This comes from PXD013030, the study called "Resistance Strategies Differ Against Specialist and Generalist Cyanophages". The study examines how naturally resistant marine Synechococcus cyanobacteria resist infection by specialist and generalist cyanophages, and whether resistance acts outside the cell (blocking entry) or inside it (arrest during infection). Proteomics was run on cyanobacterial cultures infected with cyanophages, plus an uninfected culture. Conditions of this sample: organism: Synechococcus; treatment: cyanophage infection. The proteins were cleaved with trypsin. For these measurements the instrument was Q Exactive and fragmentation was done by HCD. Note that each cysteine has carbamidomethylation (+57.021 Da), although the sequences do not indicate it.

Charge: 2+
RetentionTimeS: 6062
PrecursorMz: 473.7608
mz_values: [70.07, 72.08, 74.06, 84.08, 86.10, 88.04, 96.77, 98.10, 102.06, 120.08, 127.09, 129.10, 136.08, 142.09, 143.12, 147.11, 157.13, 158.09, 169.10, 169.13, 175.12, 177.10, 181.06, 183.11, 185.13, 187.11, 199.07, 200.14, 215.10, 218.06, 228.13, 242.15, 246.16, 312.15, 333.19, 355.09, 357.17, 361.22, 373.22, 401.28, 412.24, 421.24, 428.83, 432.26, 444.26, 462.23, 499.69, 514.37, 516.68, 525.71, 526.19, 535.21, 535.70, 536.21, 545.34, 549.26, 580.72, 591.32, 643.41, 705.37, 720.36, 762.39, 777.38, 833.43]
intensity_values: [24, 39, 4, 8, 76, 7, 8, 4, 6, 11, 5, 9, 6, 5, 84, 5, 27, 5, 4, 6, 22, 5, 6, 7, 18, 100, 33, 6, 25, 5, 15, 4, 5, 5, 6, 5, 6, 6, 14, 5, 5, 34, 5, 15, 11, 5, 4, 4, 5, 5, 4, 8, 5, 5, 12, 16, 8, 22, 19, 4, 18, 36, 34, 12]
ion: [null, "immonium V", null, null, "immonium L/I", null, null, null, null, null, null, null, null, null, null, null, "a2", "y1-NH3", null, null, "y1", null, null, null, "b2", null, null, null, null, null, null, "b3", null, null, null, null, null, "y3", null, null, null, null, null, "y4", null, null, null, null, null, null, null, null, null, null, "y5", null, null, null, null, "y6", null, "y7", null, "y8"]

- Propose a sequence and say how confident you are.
  LAGCLASVR
Probability correct: 99%

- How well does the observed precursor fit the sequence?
  Theory gives m/z 473.7606; the error is then +0.5 ppm.